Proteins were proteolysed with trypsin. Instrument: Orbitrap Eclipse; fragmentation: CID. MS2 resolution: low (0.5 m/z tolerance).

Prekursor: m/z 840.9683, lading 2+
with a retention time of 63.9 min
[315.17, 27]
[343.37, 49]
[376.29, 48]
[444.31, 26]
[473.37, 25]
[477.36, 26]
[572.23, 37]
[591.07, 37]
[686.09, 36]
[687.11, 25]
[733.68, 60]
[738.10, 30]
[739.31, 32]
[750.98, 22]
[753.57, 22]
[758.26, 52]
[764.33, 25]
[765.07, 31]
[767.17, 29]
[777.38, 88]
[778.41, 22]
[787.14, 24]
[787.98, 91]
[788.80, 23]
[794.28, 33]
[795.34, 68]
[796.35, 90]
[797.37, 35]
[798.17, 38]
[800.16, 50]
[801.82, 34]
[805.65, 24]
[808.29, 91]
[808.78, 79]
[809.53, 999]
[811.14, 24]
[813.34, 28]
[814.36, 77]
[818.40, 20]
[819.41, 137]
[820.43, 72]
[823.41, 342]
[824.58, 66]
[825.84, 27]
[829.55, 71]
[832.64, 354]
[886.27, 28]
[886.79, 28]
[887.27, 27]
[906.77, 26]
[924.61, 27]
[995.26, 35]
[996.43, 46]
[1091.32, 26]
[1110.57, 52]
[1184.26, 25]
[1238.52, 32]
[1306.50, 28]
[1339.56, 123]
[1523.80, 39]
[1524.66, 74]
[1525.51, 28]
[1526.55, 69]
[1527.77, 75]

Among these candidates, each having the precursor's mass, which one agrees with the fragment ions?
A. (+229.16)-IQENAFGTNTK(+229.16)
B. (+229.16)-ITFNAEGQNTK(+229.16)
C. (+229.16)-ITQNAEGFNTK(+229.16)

Answer: C
b and y ions matched: 4 for A, 5 for B and 12 for C.

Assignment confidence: 0.99
Fragment ions: a1 = 315.17, b1 = 343.37, y1 = 376.29, b2 = 444.31, y2 = 477.36, b3 = 572.23, b5-H2O = 739.31, y5-H2O = 777.38, y5 = 795.34, y6 = 924.61